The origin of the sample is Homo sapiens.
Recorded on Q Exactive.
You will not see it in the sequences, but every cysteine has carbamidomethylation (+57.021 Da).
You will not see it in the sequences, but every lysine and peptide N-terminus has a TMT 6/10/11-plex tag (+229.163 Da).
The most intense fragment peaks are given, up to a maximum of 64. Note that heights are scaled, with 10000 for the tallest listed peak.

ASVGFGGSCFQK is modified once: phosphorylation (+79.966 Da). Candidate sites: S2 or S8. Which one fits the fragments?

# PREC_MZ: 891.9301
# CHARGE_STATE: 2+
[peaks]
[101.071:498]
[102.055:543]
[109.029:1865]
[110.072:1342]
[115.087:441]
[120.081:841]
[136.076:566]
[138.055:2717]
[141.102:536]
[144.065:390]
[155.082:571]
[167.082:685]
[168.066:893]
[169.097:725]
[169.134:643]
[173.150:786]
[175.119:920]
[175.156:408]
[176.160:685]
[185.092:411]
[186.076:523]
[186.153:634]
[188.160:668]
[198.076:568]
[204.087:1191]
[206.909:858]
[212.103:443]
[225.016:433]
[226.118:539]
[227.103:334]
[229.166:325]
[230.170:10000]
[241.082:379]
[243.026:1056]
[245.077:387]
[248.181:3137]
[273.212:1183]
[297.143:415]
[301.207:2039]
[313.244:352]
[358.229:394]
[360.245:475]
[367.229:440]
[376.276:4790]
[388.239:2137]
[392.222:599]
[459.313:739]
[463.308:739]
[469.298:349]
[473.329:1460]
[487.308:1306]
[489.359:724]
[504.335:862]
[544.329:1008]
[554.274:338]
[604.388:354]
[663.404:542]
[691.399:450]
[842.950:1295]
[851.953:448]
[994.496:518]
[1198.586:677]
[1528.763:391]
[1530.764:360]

The fragment evidence, b2 at 388.239, b4 at 544.329 and b5 at 691.399, agrees with S8 but not with S2. Position of the modification: S8. Written out: ASVGFGGS(ph)CFQK.

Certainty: 0.90
Fragment matches:
ion	m/z
imm. Q	101.07
imm. F	120.08
whole tag	230.17
a1	273.21
b1	301.21
a2	360.25
y1	376.28
b2	388.24
a3	459.31
b3-H2O	469.30
b3	487.31
y2	504.34
b4	544.33
a5	663.40
b5	691.40
precursor-H3PO4++	842.95
y7-H3PO4	994.50
y9-H3PO4	1198.59